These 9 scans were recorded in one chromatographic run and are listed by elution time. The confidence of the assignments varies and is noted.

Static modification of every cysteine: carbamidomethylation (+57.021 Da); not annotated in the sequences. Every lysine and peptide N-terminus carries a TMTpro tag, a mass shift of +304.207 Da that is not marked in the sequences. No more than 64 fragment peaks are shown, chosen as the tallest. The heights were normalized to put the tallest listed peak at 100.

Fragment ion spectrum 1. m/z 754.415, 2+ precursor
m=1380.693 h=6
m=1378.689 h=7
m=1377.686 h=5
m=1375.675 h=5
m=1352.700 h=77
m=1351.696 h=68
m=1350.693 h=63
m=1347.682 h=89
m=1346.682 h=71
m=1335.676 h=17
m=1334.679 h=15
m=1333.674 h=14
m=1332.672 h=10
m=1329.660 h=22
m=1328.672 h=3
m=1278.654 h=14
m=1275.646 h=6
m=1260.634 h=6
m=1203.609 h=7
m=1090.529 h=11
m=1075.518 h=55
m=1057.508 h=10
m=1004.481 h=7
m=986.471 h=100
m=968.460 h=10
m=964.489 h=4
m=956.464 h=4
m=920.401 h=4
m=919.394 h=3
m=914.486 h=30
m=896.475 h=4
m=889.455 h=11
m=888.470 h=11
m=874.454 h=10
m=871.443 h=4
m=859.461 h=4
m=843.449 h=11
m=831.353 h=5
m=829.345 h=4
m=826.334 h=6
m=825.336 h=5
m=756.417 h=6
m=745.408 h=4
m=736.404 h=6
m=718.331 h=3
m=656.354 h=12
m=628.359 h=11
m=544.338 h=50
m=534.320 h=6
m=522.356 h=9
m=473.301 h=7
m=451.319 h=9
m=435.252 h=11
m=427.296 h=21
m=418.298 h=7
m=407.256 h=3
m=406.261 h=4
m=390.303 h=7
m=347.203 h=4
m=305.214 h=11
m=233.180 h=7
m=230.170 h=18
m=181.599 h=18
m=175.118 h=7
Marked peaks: 986.471 b6; 1090.529 y7; 305.214 cleaved tag; 1057.508 b7; 968.460 b6-H2O; 874.454 y5; 451.319 y1; 522.356 y2; 418.298 b1; 390.303 a1; 745.408 p-H2O 2+
Sequence: ISEQSDAK with a sodium ion in place of a proton (+21.982 Da); the site is not settled
Match probability: 0.90
Source protein: ATP synthase F(1) complex subunit alpha, mitochondrial (Atp5f1a, Q03265)

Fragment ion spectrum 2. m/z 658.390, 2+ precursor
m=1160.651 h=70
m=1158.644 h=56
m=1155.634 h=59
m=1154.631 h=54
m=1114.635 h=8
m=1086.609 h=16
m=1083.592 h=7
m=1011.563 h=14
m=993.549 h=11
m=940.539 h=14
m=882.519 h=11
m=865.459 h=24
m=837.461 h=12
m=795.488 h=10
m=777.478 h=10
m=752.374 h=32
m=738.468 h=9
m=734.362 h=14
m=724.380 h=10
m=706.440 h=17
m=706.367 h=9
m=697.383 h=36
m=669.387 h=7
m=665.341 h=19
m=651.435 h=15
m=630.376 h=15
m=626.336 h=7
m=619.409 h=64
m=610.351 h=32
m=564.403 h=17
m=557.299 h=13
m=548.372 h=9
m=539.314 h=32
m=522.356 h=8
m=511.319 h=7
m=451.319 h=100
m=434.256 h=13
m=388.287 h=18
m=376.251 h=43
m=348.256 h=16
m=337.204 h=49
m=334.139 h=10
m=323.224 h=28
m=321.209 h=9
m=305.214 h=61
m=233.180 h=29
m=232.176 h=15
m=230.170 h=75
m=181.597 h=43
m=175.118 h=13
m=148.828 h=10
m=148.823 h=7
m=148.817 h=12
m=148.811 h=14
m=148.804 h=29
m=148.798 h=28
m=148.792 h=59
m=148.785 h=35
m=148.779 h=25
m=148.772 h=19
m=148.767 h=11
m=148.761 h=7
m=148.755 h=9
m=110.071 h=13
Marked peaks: 451.319 y1; 305.214 cleaved tag; 752.374 b5; 865.459 b6; 665.341 b4; 564.403 y2; 651.435 y3; 734.362 b5-H2O; 434.256 b1; 837.461 a6; 882.519 y6; 795.488 y5; 777.478 y5-H2O; 724.380 a5; 738.468 y4
Sequence: T[Formyl]SGSSIK
Match probability: 0.90
Modifications: formylation on T1 | Monoisotopic mass: 1314.7640 Da | Source protein: ATP synthase F(1) complex subunit epsilon, mitochondrial (Atp5f1e, P56382) | Order taken from the database: none

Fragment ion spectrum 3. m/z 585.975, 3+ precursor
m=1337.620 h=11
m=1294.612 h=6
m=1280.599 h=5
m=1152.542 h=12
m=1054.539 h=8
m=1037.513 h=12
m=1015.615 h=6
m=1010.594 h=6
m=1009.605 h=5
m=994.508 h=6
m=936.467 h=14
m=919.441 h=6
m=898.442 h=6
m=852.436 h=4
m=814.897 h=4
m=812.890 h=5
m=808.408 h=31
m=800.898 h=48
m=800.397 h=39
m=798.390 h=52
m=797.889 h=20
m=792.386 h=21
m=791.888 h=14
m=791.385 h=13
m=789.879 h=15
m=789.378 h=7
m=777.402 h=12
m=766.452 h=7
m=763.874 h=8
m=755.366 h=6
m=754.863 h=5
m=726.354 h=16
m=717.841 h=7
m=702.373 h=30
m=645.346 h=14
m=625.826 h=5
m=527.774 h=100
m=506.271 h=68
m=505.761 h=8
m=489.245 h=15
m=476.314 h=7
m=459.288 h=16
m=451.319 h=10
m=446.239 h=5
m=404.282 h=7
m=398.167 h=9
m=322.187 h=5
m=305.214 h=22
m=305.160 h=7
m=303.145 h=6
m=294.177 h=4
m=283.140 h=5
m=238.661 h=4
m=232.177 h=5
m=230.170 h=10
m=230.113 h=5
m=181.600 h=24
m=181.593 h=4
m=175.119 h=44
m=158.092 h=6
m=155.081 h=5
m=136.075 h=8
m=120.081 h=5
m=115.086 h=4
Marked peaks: 527.774 y8 2+; 506.271 y4; 175.119 y1; 808.408 y6-NH3; 702.373 b4; 305.214 cleaved tag; 459.288 b2; 489.245 y4-NH3; 645.346 y5-NH3; 936.467 y7-NH3; 1152.542 y9-NH3; 1037.513 y8-NH3; 1337.620 y11-NH3; 1054.539 y8; 136.075 imm. Y; 305.160 y2-NH3; 158.092 y1-NH3; 625.826 b8 2+; 1280.599 y10-NH3; 322.187 y2; 230.113 TQ internal; 120.081 imm. F
Sequence: PGQDTQYRPSFR
Match probability: 0.90
Modifications: only the fixed ones | Monoisotopic mass: 1754.9025 Da | Source protein: Dimethylglycine dehydrogenase, mitochondrial (Dmgdh, Q9DBT9) | Order taken from the database: P1-G2, Q3-D4, T5-R8, P9-S10

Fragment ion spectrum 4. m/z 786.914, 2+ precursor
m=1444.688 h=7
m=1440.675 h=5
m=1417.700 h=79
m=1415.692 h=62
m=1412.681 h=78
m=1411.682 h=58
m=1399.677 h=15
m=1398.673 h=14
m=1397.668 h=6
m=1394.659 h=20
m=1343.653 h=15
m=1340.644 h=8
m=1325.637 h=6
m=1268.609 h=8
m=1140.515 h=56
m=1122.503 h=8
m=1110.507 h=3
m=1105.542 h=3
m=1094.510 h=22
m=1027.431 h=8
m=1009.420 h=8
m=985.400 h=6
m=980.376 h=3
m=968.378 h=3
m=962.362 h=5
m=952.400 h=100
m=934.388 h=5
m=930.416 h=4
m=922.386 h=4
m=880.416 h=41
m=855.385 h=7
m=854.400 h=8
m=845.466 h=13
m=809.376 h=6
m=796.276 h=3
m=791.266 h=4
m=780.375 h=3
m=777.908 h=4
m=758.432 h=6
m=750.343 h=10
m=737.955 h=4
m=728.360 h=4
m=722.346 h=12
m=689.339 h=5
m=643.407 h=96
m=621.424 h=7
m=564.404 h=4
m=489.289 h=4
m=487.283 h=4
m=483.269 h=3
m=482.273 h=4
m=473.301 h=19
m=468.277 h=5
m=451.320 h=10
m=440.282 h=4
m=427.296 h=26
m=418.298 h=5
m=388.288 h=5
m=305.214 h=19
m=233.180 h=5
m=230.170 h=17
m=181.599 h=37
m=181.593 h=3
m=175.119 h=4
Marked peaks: 952.400 b5; 1094.510 a7; 305.214 cleaved tag; 845.466 y5; 451.320 y1; 1122.503 b7; 1009.420 b6; 621.424 y3; 758.432 y4; 468.277 b1; 934.388 b5-H2O; 777.908 p-H2O 2+; 440.282 a1; 728.360 b3; 564.404 y2; 1105.542 y7
Sequence: YMESDGIK, carrying a sodium ion in place of a proton (+21.982 Da) at an undetermined site
Match probability: 0.90
Source protein: Carbamoyl-phosphate synthase [ammonia], mitochondrial (Cps1, Q8C196)

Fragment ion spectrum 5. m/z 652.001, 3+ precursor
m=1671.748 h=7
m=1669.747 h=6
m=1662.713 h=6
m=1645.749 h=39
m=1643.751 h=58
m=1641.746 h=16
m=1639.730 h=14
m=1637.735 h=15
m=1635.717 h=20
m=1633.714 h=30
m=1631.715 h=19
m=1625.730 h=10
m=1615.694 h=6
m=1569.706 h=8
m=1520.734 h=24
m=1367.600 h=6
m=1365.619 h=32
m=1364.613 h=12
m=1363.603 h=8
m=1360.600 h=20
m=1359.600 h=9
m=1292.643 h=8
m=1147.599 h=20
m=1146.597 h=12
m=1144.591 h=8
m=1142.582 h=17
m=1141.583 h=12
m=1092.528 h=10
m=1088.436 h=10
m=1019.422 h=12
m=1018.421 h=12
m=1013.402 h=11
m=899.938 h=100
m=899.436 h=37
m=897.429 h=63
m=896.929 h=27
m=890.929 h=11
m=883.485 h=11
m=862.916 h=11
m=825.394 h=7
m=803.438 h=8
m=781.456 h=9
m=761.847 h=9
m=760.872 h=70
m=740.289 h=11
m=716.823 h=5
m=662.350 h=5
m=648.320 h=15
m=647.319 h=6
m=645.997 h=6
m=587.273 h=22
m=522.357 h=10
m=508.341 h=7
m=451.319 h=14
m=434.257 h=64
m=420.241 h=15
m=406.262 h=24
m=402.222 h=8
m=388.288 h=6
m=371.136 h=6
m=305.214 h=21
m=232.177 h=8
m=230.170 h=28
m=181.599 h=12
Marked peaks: 760.872 y11 2+; 434.257 b1; 406.262 a1; 1520.734 y11; 305.214 cleaved tag; 451.319 y1; 1092.528 y7; 522.357 y2; 781.456 y4; 1292.643 y9; 645.997 p-H2O 3+; 662.350 b3
Sequence: EPMTVSSDQMAK with a sodium ion in place of a proton (+21.982 Da); the site is not settled
Match probability: 0.90
Source protein: Carbonic anhydrase 3 (Ca3, P16015)

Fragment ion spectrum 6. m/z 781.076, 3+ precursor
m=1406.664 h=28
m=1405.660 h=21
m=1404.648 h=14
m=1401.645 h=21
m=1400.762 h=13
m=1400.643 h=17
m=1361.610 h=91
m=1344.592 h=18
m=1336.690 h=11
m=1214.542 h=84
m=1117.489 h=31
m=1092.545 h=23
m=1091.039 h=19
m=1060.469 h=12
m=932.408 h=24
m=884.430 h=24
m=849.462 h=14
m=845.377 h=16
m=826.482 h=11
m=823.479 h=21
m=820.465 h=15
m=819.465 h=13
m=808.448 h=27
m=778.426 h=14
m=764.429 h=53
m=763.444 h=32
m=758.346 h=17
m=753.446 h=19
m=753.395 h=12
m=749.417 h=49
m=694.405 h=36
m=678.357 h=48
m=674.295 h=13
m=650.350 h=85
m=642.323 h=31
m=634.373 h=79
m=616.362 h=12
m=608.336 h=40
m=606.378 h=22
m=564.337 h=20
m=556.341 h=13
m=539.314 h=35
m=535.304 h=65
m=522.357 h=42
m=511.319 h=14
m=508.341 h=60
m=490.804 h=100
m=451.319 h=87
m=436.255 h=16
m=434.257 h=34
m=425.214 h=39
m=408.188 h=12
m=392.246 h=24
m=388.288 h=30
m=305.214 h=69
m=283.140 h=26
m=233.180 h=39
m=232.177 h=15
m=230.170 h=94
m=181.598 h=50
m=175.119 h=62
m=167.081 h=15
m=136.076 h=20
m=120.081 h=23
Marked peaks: 490.804 b3 2+; 1361.610 y12; 1214.542 y11; 305.214 cleaved tag; 175.119 y1; 425.214 y3; 1117.489 y10; 283.140 PGQ internal; 932.408 y8; 120.081 imm. F; 136.076 imm. Y; 564.337 b4 2+; 1344.592 y12-NH3; 758.346 y6; 845.377 y7; 408.188 y3-NH3; 1060.469 y9
Sequence: KQDFPGQSSGFEYSR
Match probability: 0.99
Modifications: only the fixed ones | Monoisotopic mass: 2340.1996 Da | Source protein: Cystathionine gamma-lyase (Cth, Q8VCN5) | Order taken from the database: K1-D3, G10-E12, Y13-S14

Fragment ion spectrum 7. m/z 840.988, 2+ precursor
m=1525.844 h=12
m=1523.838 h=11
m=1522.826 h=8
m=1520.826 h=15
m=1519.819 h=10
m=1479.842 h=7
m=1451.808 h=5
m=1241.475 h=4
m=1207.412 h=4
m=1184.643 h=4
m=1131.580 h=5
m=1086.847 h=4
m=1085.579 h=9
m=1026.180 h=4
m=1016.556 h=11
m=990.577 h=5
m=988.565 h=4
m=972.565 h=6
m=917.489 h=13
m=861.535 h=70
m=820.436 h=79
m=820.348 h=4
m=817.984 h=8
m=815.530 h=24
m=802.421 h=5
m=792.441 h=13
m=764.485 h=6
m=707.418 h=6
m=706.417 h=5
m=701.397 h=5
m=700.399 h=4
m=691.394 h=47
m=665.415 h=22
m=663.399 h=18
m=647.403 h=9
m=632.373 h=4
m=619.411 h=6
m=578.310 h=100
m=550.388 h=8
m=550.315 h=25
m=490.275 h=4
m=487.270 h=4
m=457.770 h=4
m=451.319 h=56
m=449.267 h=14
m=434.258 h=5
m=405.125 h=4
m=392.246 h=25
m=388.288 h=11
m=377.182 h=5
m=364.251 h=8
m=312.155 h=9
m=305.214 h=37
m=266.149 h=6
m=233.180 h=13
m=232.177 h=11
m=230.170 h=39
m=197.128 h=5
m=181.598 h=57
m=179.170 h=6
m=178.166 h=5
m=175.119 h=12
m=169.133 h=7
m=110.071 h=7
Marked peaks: 578.310 b3; 820.436 b5; 861.535 y5; 451.319 y1; 691.394 b4; 305.214 cleaved tag; 550.315 a3; 392.246 b1; 665.415 y3; 663.399 a4; 449.267 b2; 917.489 b6; 792.441 a5; 1016.556 b7; 312.155 PVS[Formyl] internal; 647.403 y3-H2O; 550.388 y2; 364.251 a1; 169.133 PV-CO internal; 972.565 y6-H2O; 764.485 y4; 197.128 PV internal; 990.577 y6; 802.421 b5-H2O; 1131.580 b8; 988.565 a7
Sequence: SGEIEPVS[Formyl]VK
Match probability: 0.90
Modifications: formylation on S8 | Monoisotopic mass: 1679.9591 Da | Order taken from the database: none

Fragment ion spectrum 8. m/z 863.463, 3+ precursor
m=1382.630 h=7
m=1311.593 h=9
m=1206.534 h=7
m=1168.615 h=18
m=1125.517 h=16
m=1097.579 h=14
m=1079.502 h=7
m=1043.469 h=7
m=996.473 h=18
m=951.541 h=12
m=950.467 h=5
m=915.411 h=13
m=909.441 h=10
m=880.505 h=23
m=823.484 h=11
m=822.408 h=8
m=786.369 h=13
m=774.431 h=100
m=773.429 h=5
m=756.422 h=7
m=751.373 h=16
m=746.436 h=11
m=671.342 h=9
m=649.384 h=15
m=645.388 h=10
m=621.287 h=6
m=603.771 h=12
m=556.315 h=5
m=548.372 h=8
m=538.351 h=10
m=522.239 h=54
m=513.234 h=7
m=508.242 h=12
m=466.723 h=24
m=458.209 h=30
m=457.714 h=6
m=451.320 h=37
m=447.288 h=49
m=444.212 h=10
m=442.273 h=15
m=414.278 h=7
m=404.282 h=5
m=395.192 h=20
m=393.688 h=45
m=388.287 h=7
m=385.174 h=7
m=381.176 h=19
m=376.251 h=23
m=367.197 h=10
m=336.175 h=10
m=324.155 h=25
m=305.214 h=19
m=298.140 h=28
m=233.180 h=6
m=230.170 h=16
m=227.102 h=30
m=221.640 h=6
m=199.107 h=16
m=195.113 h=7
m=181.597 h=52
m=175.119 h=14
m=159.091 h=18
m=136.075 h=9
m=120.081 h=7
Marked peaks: 774.431 b5; 447.288 b2; 451.320 y1; 298.140 PEA internal; 324.155 EPP internal; 880.505 y6; 376.251 b1; 395.192 PPEA internal; 305.214 cleaved tag; 1168.615 b9; 649.384 y3-H2O; 1097.579 b8; 951.541 y7; 823.484 y5; 746.436 a5; 538.351 y2; 645.388 b4; 756.422 b5-H2O; 621.287 PPEAPE internal
Sequence: AAPTEPPEAPEATAAGGVT[Formyl]SK
Match probability: 0.85
Competing matches: another sequence or form (0.15)
Modifications: formylation on T19 | Monoisotopic mass: 2587.3627 Da | Source protein: Triokinase/FMN cyclase (Tkfc, Q8VC30) | Order taken from the database: P3-T4, P6-E8, P10-A14, G17-T19

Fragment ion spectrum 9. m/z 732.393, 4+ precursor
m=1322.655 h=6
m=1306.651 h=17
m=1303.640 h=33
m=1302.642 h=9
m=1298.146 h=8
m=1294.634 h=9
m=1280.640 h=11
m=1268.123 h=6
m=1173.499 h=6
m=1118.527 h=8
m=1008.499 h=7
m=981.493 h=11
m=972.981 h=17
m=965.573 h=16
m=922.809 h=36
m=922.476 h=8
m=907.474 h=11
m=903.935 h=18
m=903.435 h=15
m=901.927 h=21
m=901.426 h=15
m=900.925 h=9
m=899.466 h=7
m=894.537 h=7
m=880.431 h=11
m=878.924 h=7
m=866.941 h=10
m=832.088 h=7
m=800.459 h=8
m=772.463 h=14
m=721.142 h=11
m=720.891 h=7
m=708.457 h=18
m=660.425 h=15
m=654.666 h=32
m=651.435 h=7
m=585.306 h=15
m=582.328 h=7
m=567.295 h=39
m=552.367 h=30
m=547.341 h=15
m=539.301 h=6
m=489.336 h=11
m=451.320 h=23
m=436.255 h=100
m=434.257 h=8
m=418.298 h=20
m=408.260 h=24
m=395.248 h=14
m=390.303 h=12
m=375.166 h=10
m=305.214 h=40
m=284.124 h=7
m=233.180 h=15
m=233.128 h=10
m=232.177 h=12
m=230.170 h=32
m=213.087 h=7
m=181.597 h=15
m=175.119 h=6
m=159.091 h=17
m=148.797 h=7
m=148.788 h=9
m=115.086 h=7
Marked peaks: 305.214 cleaved tag; 654.666 b15 3+; 552.367 y2; 451.320 y1; 418.298 b1; 708.457 y4; 159.091 imm. W; 972.981 b15-NH3 2+; 965.573 y6; 772.463 b5-NH3; 395.248 b5 2+; 390.303 a1; 981.493 b15 2+; 489.336 b2; 866.941 b13-NH3 2+; 375.166 PYN internal; 894.537 y5; 1008.499 b16-NH3 2+; 284.124 PDA internal; 582.328 b8 2+; 651.435 y3
Sequence: IASGRPYNPS[Formyl]MSRPDAWGVTK
Match probability: 0.40
Competing matches: IASGRPYNPSMS[Formyl]RPDAWGVTK (0.40); another sequence or form (0.20)
The peaks do not settle the modification site.
Source protein: Betaine--homocysteine S-methyltransferase 1 (Bhmt, O35490)

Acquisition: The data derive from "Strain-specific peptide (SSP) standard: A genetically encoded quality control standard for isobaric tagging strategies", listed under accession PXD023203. Sample origin: Mus musculus. Recorded for this sample: material: liver; mixed channels: liver from 8 mouse strains (129S1/SvImJ, A/J, C57BL/6J, CAST/EiJ, NOD/ShiLtJ, NZO/HlLtJ, PWK/PhJ, WSB/EiJ). Protein digestion was performed with trypsin. Fragmentation by HCD; spectra measured on Orbitrap Eclipse.